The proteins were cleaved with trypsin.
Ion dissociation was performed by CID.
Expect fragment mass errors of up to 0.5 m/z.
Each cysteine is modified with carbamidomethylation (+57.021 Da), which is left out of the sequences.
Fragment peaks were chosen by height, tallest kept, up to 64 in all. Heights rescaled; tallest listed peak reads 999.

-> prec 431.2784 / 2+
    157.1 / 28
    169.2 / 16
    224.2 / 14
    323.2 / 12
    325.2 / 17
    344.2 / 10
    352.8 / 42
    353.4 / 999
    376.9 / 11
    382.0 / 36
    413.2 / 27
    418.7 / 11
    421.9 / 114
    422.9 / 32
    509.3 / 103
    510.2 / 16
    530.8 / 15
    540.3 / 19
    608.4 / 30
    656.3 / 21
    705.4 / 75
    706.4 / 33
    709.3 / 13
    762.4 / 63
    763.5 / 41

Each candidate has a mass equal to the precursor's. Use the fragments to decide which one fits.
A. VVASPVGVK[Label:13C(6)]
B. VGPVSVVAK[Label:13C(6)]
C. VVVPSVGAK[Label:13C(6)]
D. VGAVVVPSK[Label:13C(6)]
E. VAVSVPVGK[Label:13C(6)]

Choose B, VGPVSVVAK[Label:13C(6)]. How many b and y ions match? 3 for A, 11 for B, 4 for C, 6 for D and 3 for E.

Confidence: 0.99
Labelled peaks: b2 = 157.1 | y3 = 323.2 | y7++ or b4 = 353.4 | y8++ = 382.0 | y5 = 509.3 | y5 M+1 = 510.2 | y6 = 608.4 | y7 = 705.4 | y7 M+1 = 706.4 | y8 = 762.4